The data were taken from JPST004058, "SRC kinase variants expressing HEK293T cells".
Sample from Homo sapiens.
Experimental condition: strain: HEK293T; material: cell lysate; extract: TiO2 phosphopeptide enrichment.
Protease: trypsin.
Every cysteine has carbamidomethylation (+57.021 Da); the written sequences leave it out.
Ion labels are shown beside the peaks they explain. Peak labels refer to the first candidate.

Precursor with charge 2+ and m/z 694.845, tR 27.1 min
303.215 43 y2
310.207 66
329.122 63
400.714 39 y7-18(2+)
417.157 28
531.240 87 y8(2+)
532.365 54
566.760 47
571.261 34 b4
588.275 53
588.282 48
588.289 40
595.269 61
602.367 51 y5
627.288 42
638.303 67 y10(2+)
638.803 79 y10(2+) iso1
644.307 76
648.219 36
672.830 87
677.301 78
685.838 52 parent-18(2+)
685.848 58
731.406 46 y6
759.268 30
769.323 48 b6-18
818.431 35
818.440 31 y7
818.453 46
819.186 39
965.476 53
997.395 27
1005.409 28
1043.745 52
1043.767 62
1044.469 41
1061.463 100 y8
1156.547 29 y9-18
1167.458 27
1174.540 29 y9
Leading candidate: LTIY[Phospho]SEADLRK
Est. probability: 0.98
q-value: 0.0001
Source protein: Pericentriolar material 1 protein (PCM1, Q15154)
Protein positions: 1973-1983